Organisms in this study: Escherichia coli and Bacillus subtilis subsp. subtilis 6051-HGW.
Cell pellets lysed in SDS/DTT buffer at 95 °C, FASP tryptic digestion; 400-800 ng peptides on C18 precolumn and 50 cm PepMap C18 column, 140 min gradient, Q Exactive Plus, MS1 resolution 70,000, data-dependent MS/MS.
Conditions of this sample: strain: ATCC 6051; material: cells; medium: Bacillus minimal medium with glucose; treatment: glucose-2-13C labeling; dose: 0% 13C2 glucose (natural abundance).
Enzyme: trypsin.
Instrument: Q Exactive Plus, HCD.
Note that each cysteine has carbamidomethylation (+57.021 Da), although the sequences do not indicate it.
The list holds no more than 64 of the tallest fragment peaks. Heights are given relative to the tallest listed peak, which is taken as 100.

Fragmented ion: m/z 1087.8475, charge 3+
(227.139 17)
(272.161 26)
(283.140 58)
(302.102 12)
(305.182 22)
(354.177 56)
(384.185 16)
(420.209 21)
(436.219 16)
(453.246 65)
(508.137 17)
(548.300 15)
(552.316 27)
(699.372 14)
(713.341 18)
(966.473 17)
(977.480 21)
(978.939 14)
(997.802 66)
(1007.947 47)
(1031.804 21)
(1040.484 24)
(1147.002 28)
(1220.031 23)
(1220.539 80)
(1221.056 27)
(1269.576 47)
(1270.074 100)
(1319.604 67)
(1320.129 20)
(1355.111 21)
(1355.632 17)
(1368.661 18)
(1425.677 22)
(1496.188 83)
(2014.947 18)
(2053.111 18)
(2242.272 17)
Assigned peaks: {"y3 +GTK": 305.182, "y4 +D": 420.209, "y5 +K": 548.300, "y9": 1040.484, "y13": 1368.661, "y14 +G": 1425.677, "y14(2+)": 713.341, "y18(2+)": 978.939, "y22(2+)": 1220.031, "y23(2+) +V": 1269.576, "b3 +AVT": 272.161, "PGQ internal": 283.140, "PGQA internal": 354.177, "TPGQ internal": 384.185, "PGQAV internal": 453.246, "PGQAVV internal": 552.316, "y23(2+) isotope": 1270.074}
Suggested sequence: AVTPGQAVVFYDGEECLGGGTIDDVYKDGTK (0.90)
Molecular formula: C142H217N35O51S; Error: +0.7 ppm; Intensity explained: 47%; Backbone bonds with an ion: 10 of 30; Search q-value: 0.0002; Observed mass: 3260.521 Da